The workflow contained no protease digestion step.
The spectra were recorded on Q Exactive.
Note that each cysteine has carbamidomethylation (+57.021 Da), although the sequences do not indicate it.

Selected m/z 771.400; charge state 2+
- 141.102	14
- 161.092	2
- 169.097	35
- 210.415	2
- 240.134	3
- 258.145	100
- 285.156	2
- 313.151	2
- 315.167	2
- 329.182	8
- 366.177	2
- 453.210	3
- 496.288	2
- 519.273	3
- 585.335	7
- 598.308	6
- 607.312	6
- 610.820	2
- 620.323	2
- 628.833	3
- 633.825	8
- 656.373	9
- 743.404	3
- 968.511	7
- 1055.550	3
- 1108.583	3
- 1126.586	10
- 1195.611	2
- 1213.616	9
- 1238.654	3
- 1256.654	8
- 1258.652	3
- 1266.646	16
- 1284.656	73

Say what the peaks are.
int PA-CO = 141.10 | y2 = 161.09 | int PA = 169.10 | y3-H2O = 240.13 | y3 = 258.15 | int ASGP = 313.15 | b3 = 315.17 | y4 = 329.18 | b5-H2O = 496.29 | b12-H2O++ = 519.27 | b6 = 585.34 | b14-H2O++ = 598.31 | b14++ = 607.31 | b15-H2O++ = 633.83 | b7 = 656.37 | b8 = 743.40 | b11 = 968.51 | b12 = 1055.55 | b13-H2O = 1108.58 | b13 = 1126.59 | b14-H2O = 1195.61 | b14 = 1213.62 | a15 = 1256.65 | b15-H2O = 1266.65 | b15 = 1284.66

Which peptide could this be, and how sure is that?
  KADKAAASGPASASAPAA: 99%

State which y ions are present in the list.
y2, y3 and y4.

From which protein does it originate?
Integral membrane protein 2C (Itm2c, Q91VK4, Mus musculus), residues 17 to 34.

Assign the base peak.
m/z 258.145: y3, the last 3 residues (PAA), charge 1+.

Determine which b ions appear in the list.
b3, b6, b7, b8, b11, b12, b13, b14 and b15.